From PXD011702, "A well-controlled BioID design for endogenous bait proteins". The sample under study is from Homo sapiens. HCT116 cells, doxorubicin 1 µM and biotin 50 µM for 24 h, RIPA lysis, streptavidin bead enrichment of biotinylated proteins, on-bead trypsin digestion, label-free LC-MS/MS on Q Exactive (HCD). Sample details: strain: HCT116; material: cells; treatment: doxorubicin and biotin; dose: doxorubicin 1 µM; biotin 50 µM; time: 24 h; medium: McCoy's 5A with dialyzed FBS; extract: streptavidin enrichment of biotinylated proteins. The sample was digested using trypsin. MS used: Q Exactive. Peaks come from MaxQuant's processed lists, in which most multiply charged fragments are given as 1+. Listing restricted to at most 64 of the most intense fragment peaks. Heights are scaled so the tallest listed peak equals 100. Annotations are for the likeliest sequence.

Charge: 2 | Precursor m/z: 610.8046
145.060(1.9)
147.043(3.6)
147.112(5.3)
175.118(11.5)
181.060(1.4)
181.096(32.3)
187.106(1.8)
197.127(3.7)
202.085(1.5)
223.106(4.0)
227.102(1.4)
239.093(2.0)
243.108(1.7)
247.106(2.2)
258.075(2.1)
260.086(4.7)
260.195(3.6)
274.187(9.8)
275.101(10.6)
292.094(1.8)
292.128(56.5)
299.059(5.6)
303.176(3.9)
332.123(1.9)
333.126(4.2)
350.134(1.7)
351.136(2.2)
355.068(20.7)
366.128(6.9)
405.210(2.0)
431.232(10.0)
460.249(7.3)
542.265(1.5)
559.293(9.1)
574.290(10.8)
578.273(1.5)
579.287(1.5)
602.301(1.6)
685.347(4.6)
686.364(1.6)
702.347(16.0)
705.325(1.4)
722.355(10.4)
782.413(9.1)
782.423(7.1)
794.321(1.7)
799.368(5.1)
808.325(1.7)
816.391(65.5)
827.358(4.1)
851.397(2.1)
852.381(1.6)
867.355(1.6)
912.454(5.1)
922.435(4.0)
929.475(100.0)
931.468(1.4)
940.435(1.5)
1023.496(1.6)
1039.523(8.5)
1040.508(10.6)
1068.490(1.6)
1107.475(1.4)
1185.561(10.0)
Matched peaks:
  175.118 y1+ +R
  274.187 y2+ +V
  460.249 y4+ +GE
  574.290 y5+ +N
  702.347 y6+ +Q
  816.391 y7+ +N
  929.475 y8+ +I
  292.128 b2+ +YQ
  405.210 b3+ +I
  799.368 y7-NH3+
  912.454 y8-NH3+
  1039.523 y9-H2O+
  1040.508 y9-NH3+
  275.101 b2-NH3+
  243.108 int(NQ)
Leading candidate: YQINQNGEVR 99%
Modifications: none; Molecular formula: C51H81N17O18; Theoretical neutral mass: 1219.5945 Da; Intensity explained: 60%; Backbone bonds with an ion: 7 of 9; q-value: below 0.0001; From protein: 5'-3' exoribonuclease 1 (XRN1, Q8IZH2); Order not fixed by the main ion series: Y1-Q2, G7-E8